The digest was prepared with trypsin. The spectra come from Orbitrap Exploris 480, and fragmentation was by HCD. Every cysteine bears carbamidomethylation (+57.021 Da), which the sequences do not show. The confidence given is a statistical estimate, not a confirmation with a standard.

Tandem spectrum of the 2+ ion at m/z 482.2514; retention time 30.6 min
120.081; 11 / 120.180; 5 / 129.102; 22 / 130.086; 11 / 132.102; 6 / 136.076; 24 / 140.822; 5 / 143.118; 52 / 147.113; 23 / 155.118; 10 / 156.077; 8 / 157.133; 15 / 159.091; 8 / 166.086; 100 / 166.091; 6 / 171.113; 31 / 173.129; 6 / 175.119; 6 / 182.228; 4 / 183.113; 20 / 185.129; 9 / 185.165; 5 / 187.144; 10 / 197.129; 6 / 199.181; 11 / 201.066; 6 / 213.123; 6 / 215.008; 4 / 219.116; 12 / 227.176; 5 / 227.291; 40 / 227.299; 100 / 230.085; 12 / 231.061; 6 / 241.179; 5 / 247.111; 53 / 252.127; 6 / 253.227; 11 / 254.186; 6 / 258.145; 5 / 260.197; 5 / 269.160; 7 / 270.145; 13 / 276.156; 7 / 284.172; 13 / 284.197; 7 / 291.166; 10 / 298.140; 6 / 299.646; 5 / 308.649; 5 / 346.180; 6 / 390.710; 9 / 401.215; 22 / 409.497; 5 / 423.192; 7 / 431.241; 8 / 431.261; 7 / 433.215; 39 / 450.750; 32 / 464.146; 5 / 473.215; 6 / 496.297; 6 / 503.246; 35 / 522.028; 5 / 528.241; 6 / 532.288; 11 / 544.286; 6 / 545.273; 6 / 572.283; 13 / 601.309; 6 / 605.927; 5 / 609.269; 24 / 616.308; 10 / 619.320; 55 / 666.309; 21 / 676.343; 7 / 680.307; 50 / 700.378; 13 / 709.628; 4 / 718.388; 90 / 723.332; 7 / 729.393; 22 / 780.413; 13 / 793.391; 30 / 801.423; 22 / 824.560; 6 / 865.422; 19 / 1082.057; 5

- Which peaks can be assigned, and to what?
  {"147.11": "y1", "276.16": "y2", "423.19": "y3", "609.27": "y4", "680.31": "y5", "793.39": "y6", "171.11": "b2", "284.20": "b3", "129.10": "y1-H2O", "130.09": "y1-NH3", "258.15": "y2-H2O", "545.27": "y4-CH4SO", "616.31": "y5-CH4SO", "729.39": "y6-CH4SO", "143.12": "a2", "159.09": "immonium W"}

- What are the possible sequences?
  AVIAWM[Oxidation]EK
Assignment confidence: confident
Alternatives: none close

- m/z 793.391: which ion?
  m/z 793.391 is due to y6, that is, the last 6 residues (IAWMEK), charge 1+.

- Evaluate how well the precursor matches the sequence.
  Calculated m/z 482.2520 implies an error of -1.3 ppm.

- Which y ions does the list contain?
  y1, y2, y3, y4, y5 and y6.